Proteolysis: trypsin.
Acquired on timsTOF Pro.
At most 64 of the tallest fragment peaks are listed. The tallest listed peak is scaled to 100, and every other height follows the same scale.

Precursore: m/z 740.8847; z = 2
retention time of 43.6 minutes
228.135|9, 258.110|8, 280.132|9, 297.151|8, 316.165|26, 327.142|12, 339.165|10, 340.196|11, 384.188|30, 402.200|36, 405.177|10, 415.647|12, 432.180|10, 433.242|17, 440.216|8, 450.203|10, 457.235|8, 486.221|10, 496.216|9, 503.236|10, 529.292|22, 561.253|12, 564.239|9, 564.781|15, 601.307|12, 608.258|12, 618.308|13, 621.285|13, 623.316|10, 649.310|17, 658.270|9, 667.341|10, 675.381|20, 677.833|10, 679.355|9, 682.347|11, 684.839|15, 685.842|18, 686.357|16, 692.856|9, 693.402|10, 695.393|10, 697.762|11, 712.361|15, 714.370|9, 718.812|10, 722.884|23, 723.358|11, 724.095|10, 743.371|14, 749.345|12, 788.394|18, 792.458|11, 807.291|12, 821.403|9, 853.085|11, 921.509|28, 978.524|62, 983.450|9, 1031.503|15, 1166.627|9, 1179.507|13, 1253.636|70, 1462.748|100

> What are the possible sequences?
INSSTGEVFIATNK, 99%

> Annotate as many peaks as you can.
433.242  y4
693.402  y6 +FI
792.458  y7 +V
921.509  y8 +E
978.524  y9 +G
1166.627  y11 +ST
1253.636  y12 +S
228.135  b2 +IN
402.200  b4 +SS
529.292  y5-NH3
675.381  y6-H2O
618.308  y12-H2O²⁺
297.151  b3-H2O
384.188  b4-H2O
486.221  b5-NH3
1031.503  b10-NH3

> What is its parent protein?
Por secretion system C-terminal sorting domain-containing protein (SAMN05444388_109107, A0A1M5S303), residues 636 to 649.